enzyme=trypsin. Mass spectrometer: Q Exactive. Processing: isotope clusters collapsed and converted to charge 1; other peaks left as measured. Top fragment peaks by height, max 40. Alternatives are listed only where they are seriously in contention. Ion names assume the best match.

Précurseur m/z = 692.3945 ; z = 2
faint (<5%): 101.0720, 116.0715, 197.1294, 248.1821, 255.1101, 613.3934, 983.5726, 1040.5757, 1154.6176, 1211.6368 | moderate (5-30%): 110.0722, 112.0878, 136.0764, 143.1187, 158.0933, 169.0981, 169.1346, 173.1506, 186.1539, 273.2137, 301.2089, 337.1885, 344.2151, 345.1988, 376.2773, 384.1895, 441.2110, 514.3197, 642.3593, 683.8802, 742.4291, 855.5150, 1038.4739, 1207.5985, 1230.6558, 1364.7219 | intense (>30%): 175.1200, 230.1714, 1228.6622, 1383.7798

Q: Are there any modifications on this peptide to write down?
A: Yes. What should be reported: a TMT 6/10/11-plex tag on the N-terminus.

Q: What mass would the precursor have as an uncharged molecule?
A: A neutral mass of 1382.774 Da follows from (m/z − 1.00728) × 2.

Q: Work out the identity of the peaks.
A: y(1) = 175.1200, y(6) = 642.3593, y(10) = 1040.5757, b(1) = 344.2151, b(3) = 514.3197, b(4) = 613.3934, b(5) = 742.4291, b(6) = 855.5150, b(8) = 983.5726, y(1)-NH3 = 158.0933, y(3)-NH3 = 384.1895, y(4)-NH3 = 441.2110, prec-NH3 2+ = 683.8802, prec = 1383.7798, imm R-NH3 = 112.0878, whole tag = 230.1714

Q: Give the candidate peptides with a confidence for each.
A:
* (tmt)-NGIVEIAGPER (prob. 0.99)

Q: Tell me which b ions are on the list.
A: b1, b3, b4, b5, b6 and b8.

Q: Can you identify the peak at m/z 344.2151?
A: Peak m/z 344.2151 -> b(1): the first residue (N), charge 1+.

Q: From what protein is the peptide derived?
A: Predicted nucleoside-diphosphate-sugar epimerase (H16_B1406, Q0K1C9), residues 179 to 189.